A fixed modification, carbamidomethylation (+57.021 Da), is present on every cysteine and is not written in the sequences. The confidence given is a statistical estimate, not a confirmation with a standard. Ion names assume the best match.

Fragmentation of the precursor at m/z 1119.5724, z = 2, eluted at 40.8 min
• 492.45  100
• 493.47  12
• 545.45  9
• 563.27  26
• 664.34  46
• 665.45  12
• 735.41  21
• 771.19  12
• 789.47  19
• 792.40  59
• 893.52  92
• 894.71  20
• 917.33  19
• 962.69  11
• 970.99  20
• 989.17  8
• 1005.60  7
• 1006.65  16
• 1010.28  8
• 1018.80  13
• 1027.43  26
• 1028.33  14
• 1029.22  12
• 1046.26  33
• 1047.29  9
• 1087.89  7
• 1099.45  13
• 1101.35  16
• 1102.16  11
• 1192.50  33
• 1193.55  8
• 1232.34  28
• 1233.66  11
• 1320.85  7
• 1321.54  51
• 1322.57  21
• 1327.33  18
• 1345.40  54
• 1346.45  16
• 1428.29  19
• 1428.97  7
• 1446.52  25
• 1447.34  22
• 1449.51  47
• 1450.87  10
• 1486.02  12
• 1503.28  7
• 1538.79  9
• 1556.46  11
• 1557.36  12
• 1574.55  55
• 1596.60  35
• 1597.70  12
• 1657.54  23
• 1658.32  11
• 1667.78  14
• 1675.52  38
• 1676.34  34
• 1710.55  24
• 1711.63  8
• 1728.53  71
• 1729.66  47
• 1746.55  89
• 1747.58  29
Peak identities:
- y5+, 563.27
- y6+ +T, 664.34
- y7+ +A, 735.41
- y8+ +G, 792.40
- y9+ +T, 893.52
- y12+ +ADI, 1192.50
- y13+ +E, 1321.54
- y14+ +Q, 1449.51
- y15+ +F, 1596.60
- y16+ +A, 1667.78
- y19++ +GTD, 970.99
- y20++ +I, 1027.43
- b8+, 789.47
- b9+ +Q, 917.33
- b10+ +E, 1046.26
- b12+ +AD, 1232.34
- b13+ +I, 1345.40
- b14+ +T, 1446.52
- b15+ +G, 1503.28
- b16+ +A, 1574.55
- b17+ +T, 1675.52
- b18+ +A, 1746.55
- b8-H2O+, 771.19
- b11-H2O+, 1099.45
- b13-H2O+, 1327.33
- b16-H2O+, 1556.46
- b17-H2O+, 1657.54
- y6+ isotope, 665.45
- y9+ isotope, 894.71
- b10+ isotope, 1047.29
- y12+ isotope, 1193.55
- y13+ isotope, 1322.57
- b13+ isotope, 1346.45
- b14+ isotope, 1447.34
- y15+ isotope, 1597.70
- b17+ isotope, 1676.34
- b18+ isotope, 1747.58
Call: ALIGTDAFQEADITGATAPFTK
Probability correct: 0.99
Modifications: none
Elemental formula: C100H156N24O34
Theoretical neutral mass: 2237.1216 Da
Error: +3.9 ppm
Share of listed intensity explained: 69%

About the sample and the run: Organisms in this study: Acetobacterium wieringae and Anaerotignum neopropionicum DSM 3847. Protein digestion was performed with trypsin. Instrument: LTQ Orbitrap (fragmentation by CID). Fragments were measured at unit resolution, so match them within 0.5 m/z.